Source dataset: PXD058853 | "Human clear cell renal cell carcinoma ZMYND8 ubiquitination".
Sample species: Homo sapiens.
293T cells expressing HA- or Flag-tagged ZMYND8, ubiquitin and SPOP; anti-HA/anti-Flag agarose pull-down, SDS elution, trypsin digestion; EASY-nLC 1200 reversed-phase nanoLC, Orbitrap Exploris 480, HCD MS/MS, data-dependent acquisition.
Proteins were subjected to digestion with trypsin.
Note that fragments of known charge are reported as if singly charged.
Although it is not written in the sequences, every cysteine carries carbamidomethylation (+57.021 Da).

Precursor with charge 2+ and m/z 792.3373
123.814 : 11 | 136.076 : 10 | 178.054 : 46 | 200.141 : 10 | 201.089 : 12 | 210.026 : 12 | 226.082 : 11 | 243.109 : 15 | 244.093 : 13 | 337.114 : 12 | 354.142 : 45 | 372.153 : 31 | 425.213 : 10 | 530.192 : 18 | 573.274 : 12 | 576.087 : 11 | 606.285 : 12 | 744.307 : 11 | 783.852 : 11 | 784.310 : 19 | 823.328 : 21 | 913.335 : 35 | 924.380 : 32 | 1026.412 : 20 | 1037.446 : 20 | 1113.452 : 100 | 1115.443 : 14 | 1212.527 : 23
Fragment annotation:
* 784.310 = y6
* 913.335 = y7 +E
* 1026.412 = y8 +I
* 1113.452 = y9 +S
* 1212.527 = y10 +V
* 244.093 = b2 +EN
* 372.153 = b3 +Q
* 226.082 = b2-H2O
* 354.142 = b3-H2O
* 243.109 = internal NQ
Leading candidate: ENQVSIECDTTCK
Match confidence: 99%
Other possibilities: n/a
Elemental formula: C61H102N18O27S2; Calculated monoisotopic mass: 1582.6603 Da; Backbone bonds with an ion: 6 of 12; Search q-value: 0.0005; Source protein: NF-X1-type zinc finger protein NFXL1 (NFXL1, Q6ZNB6); Location: 816-828; Protein's organism: Homo sapiens; Measured neutral mass: 1582.660 Da; Order not shown by the fragments: E1-N2, C8-K13